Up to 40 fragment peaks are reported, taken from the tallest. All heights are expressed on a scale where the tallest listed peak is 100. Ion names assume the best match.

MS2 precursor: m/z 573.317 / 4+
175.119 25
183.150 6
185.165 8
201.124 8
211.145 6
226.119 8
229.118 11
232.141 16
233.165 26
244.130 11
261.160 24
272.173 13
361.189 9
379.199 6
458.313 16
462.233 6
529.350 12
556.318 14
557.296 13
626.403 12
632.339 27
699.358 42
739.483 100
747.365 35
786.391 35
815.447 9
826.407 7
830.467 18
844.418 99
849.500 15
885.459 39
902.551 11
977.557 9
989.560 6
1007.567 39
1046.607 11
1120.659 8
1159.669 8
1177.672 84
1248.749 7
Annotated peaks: 175.119 y1; 830.467 y8; 185.165 a2
Top hit: LVFLHLDGSEVHLPPHGAPVR (confidence 60%)

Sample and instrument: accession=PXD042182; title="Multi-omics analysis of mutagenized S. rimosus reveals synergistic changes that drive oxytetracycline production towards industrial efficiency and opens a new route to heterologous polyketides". The sample comes from Streptomyces rimosus subsp. rimosus. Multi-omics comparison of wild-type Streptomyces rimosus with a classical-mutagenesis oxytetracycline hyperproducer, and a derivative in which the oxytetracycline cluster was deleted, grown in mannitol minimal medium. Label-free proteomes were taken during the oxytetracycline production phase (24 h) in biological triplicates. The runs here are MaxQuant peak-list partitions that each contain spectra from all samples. Sample conditions: material: cells. The digestion used trypsin. Instrument used: Q Exactive HF. Fragments with a clear isotope pattern were recalculated as singly charged ions.